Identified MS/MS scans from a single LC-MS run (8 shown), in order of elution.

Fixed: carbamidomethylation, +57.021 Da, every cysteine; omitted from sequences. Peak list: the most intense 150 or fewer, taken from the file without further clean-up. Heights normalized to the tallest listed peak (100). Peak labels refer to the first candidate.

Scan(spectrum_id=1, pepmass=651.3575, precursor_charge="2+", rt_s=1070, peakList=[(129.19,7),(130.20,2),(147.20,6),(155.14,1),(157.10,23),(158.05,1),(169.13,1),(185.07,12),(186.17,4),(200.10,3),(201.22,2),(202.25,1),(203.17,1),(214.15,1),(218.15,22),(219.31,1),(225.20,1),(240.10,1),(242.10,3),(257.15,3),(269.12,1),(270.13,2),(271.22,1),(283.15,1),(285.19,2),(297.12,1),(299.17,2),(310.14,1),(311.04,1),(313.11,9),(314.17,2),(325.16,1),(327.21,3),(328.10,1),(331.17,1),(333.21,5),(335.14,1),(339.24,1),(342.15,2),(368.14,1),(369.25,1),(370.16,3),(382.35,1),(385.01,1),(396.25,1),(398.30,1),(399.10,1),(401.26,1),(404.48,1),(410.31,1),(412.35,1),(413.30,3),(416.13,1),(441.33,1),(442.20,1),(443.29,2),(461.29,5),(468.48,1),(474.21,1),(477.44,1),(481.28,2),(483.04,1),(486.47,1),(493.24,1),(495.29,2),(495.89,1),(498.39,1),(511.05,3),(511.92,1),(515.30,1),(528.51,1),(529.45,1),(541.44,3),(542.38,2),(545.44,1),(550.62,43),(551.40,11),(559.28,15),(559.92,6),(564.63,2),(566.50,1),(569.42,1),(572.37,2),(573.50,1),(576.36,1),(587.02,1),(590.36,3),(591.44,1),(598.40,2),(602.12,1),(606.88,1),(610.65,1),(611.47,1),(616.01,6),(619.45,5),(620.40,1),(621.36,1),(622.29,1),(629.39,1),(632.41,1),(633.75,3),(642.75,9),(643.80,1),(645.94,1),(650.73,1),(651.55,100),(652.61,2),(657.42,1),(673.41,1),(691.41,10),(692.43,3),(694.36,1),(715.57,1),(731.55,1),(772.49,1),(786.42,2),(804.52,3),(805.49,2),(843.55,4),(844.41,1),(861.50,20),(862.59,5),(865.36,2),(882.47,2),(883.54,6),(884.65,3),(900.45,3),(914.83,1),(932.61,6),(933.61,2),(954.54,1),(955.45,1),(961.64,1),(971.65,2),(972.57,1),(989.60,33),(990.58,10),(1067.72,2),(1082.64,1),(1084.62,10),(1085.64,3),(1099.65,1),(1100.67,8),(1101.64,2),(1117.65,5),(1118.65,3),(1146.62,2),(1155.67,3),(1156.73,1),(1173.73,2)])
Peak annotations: 147.20 y1, 218.15 y2, 333.21 y3, 461.29 y4, 590.36 y5, 691.41 y6, 804.52 y7, 861.50 y8, 932.61 y9, 989.60 y10, 1117.65 y11, 559.28 y11++, 616.01 y12++, 185.07 b2, 313.11 b3, 370.16 b4, 441.33 b5, 498.39 b6, 611.47 b7, 1084.62 b11, 1155.67 b12, 129.19 y1-H2O, 443.29 y4-H2O, 572.37 y5-H2O, 843.55 y8-H2O, 971.65 y10-H2O, 1099.65 y11-H2O, 1100.67 y11-NH3, 550.62 y11-H2O++, 481.28 b6-NH3, 157.10 a2, 285.19 a3, 413.30 a5, 573.50 y5-H2O isotope, 591.44 y5 isotope, 692.43 y6 isotope, 805.49 y7 isotope, 844.41 y8-H2O isotope, 862.59 y8 isotope, 933.61 y9 isotope, 990.58 y10 isotope, 1085.64 b11 isotope, 1101.64 y11-NH3 isotope, 1118.65 y11 isotope, 1156.73 b12 isotope
Ranking:
#1 ALQGAGLTEKDAK, 99%
Bond coverage: 12 of 12
Neutral mass: 1300.700 Da

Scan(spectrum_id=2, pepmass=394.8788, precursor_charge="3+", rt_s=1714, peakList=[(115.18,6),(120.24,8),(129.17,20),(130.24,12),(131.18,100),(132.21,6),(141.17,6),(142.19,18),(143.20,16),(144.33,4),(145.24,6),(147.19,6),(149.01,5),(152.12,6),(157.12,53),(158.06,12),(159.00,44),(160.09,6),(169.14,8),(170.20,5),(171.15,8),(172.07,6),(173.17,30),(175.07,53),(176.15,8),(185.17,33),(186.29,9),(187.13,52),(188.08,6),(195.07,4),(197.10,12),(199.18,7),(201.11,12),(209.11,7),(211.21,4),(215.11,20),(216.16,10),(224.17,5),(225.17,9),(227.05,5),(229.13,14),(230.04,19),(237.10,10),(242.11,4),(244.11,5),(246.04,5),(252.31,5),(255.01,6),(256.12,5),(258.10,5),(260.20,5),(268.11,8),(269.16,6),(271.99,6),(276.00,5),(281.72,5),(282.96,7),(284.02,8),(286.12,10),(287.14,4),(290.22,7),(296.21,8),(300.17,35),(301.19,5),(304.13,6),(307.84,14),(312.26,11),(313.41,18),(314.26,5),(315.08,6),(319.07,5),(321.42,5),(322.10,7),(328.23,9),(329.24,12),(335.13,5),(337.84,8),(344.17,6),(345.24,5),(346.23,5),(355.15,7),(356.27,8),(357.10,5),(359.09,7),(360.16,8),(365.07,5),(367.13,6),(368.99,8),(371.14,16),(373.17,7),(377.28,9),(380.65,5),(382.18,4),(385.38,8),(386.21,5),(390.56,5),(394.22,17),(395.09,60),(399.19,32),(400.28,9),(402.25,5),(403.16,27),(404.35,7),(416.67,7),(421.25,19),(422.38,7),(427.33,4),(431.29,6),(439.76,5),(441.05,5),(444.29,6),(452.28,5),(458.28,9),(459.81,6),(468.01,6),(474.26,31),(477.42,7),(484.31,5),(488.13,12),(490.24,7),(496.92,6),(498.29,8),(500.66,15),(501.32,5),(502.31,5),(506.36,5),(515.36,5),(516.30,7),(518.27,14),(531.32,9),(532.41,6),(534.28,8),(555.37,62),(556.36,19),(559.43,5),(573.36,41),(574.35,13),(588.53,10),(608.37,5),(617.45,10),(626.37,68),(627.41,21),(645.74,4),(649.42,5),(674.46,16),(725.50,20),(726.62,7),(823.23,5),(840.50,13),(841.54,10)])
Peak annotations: 175.07 y1, 312.26 y2, 399.19 y3, 498.29 y4, 555.37 y5, 626.37 y6, 725.50 y7, 840.50 y8, 159.00 b2, 230.04 b3, 458.28 b5, 157.12 y1-H2O, 131.18 a2, 400.28 y3 isotope, 556.36 y5 isotope, 627.41 y6 isotope, 726.62 y7 isotope
Ranking:
#1 SAALDVAGVSHR, 99%
Bond coverage: 10 of 11
Neutral mass: 1181.615 Da

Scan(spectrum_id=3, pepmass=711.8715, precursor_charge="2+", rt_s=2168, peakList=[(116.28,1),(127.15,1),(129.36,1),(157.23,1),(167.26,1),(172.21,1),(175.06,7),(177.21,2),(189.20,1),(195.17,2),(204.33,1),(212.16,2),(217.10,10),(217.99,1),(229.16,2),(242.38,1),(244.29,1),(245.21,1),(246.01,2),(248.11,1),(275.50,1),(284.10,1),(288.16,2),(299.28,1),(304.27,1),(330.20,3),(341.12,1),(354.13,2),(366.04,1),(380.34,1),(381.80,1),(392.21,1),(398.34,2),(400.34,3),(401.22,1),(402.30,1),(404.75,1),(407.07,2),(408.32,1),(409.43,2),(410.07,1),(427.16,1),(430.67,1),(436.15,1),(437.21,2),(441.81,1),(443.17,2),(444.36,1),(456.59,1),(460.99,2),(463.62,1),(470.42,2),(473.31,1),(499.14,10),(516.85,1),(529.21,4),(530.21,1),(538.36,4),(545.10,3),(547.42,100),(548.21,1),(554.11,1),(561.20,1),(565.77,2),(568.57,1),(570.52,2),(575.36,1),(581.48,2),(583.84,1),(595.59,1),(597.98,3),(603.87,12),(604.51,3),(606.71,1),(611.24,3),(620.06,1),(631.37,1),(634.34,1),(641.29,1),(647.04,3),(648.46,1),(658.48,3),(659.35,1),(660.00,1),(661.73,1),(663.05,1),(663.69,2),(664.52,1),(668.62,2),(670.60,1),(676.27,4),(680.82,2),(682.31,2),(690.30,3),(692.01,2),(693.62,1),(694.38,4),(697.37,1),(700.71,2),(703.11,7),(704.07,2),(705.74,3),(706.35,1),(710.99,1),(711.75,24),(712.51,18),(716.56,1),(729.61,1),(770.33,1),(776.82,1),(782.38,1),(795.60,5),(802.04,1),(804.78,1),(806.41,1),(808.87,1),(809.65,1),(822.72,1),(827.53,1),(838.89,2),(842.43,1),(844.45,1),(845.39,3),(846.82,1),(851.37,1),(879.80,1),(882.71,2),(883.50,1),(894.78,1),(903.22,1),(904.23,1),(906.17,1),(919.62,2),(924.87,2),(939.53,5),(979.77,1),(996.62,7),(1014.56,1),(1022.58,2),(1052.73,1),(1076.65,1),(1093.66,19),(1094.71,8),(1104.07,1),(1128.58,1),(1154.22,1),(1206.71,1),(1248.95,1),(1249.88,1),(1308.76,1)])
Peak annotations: 175.06 y1, 288.16 y2, 529.21 y4, 658.48 y5, 795.60 y6, 398.34 y6++, 939.53 y8, 470.42 y8++, 996.62 y9, 499.14 y9++, 1093.66 y10, 547.42 y10++, 603.87 y11++, 217.10 b2, 330.20 b3, 538.36 y10-H2O++, 703.11 p-H2O++, 530.21 y4 isotope, 659.35 y5 isotope, 1094.71 y10 isotope
Ranking:
#1 TDLPGGSHEQLIR, 99%
Bond coverage: 9 of 12
Neutral mass: 1421.728 Da

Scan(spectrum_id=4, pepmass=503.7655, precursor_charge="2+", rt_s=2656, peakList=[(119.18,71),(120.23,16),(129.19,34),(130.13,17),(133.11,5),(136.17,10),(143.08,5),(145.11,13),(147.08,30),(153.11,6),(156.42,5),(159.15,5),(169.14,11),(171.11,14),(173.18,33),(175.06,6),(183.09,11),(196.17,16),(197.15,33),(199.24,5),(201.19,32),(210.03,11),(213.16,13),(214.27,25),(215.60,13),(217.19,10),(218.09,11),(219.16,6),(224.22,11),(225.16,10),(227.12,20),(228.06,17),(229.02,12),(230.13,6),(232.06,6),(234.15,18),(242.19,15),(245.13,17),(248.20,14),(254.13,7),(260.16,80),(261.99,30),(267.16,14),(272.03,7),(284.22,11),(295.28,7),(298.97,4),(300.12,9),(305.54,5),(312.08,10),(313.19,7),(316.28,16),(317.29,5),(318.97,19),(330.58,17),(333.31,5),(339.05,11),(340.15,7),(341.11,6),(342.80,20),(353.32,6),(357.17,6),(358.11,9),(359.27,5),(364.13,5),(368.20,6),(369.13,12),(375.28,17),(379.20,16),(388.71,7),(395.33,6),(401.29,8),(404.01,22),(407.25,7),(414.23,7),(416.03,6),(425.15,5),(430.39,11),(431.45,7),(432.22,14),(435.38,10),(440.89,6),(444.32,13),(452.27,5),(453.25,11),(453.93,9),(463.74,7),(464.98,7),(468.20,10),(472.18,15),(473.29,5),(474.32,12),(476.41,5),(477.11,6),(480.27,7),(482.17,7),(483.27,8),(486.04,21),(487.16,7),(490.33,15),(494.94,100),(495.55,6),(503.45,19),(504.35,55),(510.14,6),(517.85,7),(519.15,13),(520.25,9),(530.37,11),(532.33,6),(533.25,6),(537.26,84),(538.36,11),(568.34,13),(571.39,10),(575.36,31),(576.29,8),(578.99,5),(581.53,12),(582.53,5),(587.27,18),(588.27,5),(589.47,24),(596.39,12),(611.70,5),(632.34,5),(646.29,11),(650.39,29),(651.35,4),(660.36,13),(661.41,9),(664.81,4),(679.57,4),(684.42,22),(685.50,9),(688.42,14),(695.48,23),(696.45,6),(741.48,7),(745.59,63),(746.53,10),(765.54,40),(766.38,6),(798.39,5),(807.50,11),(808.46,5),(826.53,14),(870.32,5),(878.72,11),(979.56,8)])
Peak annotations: 147.08 y1, 260.16 y2, 375.28 y3, 474.32 y4, 575.36 y5, 688.42 y6, 745.59 y7, 261.99 b2, 318.97 b3, 432.22 b4, 632.34 b6, 129.19 y1-H2O, 242.19 y2-H2O, 357.17 y3-H2O, 414.23 b4-H2O, 234.15 a2, 494.94 p-H2O++, 576.29 y5 isotope, 746.53 y7 isotope
Ranking:
#1 TCGLTVDLK, 99%
Bond coverage: 7 of 8
Neutral mass: 1005.516 Da

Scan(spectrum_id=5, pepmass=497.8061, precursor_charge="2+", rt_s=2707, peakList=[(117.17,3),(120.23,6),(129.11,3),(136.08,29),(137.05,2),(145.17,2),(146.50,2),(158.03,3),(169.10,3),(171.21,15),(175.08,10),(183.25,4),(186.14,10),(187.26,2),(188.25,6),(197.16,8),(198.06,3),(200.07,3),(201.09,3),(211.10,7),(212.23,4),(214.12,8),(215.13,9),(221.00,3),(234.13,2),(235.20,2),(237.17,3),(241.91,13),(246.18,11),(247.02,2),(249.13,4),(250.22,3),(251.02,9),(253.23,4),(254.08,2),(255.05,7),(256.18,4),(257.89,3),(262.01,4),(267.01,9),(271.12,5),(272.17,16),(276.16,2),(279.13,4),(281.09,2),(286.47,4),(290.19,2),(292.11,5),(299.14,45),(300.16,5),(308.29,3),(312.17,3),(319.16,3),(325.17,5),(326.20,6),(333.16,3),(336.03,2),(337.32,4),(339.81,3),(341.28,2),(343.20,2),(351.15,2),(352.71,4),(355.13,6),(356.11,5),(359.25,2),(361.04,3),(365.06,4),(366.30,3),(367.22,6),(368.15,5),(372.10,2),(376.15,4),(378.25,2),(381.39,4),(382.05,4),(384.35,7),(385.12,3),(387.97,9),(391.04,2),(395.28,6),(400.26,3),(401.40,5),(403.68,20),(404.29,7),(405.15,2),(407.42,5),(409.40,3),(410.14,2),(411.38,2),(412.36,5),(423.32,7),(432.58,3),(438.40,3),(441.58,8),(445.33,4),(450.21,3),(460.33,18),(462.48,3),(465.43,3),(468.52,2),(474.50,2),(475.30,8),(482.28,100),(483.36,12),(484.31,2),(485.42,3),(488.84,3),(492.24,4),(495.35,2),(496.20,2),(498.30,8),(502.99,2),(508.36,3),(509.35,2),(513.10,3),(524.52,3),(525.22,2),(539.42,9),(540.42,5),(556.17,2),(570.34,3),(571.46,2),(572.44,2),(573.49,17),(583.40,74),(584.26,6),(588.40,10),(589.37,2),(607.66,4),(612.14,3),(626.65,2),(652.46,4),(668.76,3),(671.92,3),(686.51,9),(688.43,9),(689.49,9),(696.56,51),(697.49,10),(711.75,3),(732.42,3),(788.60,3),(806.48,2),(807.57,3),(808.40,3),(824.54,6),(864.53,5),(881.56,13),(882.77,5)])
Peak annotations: 175.08 y1, 272.17 y2, 482.28 y4, 241.91 y4++, 583.40 y5, 696.56 y6, 824.54 y7, 881.56 y8, 171.21 b2, 299.14 b3, 412.36 b4, 806.48 y7-H2O, 395.28 b4-NH3, 495.35 b5-H2O, 483.36 y4 isotope, 584.26 y5 isotope, 697.49 y6 isotope
Ranking:
#1 LGQITPLPR, 99%
Bond coverage: 7 of 8
Neutral mass: 993.598 Da

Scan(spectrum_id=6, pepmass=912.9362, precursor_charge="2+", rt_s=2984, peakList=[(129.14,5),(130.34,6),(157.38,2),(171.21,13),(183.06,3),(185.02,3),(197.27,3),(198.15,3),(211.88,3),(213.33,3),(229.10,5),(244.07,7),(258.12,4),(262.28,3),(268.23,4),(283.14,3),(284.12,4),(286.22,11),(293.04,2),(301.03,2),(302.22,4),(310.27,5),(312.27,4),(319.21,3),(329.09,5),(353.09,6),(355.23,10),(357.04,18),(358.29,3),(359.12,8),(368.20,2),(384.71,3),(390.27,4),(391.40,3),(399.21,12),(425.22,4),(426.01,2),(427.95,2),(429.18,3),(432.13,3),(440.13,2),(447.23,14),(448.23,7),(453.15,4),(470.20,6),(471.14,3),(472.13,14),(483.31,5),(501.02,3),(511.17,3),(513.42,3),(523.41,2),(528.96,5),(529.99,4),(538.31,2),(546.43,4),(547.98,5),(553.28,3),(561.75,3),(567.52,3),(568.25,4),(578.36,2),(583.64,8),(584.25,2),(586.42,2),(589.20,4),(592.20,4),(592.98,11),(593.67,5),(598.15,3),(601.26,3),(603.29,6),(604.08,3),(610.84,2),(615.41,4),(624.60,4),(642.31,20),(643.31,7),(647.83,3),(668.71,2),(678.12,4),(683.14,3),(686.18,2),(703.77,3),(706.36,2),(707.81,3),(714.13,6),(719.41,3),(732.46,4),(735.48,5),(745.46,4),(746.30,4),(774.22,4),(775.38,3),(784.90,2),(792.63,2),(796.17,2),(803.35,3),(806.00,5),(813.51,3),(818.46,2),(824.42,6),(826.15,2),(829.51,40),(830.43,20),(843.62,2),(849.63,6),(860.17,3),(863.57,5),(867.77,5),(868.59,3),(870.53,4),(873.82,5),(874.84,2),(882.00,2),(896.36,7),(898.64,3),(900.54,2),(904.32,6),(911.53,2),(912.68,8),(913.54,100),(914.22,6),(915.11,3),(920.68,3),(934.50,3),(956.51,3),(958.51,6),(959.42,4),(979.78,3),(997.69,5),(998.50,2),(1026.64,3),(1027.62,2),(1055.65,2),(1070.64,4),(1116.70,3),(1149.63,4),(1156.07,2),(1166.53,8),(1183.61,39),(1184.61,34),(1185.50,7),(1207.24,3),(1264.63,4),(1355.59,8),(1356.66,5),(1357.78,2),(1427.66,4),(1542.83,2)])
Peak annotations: 262.28 y2, 319.21 y3, 390.27 y4, 447.23 y5, 546.43 y6, 603.29 y7, 732.46 y8, 829.51 y9, 958.51 y10, 1183.61 y12, 1355.59 y14, 171.21 b2, 284.12 b3, 399.21 b4, 470.20 b5, 642.31 b7, 129.14 y1-H2O, 429.18 y5-H2O, 1166.53 y12-NH3, 643.31 b7 isotope, 830.43 y9 isotope, 959.42 y10 isotope, 1184.61 y12 isotope, 1356.66 y14 isotope
Ranking:
#1 IGLDAGDPQEPEGVGAGDK, 99%
Bond coverage: 14 of 18
Neutral mass: 1823.858 Da

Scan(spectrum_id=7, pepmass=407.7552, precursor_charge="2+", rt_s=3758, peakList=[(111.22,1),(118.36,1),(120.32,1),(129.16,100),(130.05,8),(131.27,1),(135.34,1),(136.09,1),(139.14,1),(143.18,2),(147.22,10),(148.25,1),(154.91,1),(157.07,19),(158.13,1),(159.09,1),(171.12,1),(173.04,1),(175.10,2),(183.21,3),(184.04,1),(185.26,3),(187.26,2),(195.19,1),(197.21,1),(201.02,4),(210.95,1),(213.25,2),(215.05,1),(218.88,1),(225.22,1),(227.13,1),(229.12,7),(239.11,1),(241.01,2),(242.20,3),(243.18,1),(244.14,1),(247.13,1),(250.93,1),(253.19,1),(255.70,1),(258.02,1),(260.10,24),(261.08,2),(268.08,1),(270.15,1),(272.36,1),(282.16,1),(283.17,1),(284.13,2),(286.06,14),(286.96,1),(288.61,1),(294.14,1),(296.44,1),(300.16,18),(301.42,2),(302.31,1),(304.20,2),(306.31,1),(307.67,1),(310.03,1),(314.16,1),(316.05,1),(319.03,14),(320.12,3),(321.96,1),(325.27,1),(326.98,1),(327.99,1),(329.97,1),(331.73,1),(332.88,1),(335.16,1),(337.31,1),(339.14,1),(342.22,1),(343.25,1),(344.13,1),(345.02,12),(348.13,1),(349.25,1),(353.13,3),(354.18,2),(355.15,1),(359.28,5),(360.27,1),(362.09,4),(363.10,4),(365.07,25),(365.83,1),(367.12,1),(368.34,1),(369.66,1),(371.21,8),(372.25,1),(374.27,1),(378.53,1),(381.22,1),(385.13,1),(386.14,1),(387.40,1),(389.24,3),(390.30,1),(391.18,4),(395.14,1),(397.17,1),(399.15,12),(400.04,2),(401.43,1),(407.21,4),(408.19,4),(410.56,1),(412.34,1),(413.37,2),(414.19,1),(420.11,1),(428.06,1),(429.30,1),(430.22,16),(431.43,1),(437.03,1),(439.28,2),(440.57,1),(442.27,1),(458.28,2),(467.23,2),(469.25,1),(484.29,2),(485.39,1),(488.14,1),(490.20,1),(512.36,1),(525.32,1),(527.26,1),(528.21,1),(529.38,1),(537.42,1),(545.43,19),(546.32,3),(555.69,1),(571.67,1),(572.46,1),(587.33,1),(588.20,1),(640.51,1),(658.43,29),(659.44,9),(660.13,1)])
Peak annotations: 147.22 y1, 260.10 y2, 359.28 y3, 430.22 y4, 545.43 y5, 658.43 y6, 157.07 b2, 129.16 a2, 360.27 y3 isotope, 546.32 y5 isotope, 659.44 y6 isotope
Ranking:
#1 GVLDAVLK, 99%
Bond coverage: 6 of 7
Neutral mass: 813.496 Da

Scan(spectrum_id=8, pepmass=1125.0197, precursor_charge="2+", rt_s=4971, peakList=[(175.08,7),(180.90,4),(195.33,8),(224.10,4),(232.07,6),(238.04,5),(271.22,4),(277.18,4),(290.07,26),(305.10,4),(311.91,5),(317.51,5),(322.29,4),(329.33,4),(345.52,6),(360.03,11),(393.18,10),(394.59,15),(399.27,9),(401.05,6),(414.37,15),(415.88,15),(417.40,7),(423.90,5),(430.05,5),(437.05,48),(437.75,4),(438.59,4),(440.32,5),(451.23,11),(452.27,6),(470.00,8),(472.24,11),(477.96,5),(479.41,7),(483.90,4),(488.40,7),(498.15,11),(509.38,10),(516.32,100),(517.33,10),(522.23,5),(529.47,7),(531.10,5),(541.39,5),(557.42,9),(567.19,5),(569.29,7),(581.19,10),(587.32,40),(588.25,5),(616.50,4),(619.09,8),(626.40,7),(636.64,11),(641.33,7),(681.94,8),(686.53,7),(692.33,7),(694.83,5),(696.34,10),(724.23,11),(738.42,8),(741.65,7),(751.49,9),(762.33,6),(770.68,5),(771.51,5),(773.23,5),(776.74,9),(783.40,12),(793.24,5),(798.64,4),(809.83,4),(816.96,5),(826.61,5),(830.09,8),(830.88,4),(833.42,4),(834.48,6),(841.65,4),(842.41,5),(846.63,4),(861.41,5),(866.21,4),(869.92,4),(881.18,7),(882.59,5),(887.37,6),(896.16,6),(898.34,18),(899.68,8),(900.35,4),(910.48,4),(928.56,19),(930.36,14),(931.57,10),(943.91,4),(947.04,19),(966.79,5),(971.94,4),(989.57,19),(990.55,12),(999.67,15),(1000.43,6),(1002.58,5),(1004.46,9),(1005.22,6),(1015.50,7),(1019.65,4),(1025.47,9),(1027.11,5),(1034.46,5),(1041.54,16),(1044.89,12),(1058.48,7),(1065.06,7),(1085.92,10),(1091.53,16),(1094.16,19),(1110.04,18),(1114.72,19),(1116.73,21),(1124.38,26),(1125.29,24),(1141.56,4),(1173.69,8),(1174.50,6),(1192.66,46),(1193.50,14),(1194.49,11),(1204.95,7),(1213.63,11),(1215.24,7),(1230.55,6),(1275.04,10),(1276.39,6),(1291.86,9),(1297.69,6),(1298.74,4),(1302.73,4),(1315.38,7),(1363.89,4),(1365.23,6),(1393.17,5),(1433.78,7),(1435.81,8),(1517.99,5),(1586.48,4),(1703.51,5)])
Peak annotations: 175.08 y1, 322.29 y2, 516.32 y4, 587.32 y5, 686.53 y6, 833.42 y7, 1004.46 y9, 1091.53 y10, 1192.66 y11, 1433.78 y14, 290.07 b2, 437.05 b3, 887.37 b7, 569.29 y5-H2O, 930.36 a8, 517.33 y4 isotope, 588.25 y5 isotope, 1193.50 y11 isotope
Ranking:
#1 CEFYSEAAVTSGNFVAPPFR, 99%
Bond coverage: 13 of 19
Neutral mass: 2248.025 Da

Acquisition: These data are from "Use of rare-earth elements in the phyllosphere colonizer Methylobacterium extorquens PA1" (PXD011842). Sample from Methylorubrum extorquens PA1. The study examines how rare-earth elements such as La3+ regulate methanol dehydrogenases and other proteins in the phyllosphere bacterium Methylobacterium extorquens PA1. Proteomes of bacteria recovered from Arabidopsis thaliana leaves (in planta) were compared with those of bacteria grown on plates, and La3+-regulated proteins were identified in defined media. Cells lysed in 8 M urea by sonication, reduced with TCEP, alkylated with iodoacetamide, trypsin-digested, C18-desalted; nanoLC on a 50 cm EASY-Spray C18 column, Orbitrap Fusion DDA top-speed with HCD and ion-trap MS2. Recorded for this sample: strain: PA1; material: bacterial cells. Digested with trypsin. Note that the data were acquired on Orbitrap Fusion with HCD fragmentation. Fragment tolerance: 0.5 m/z.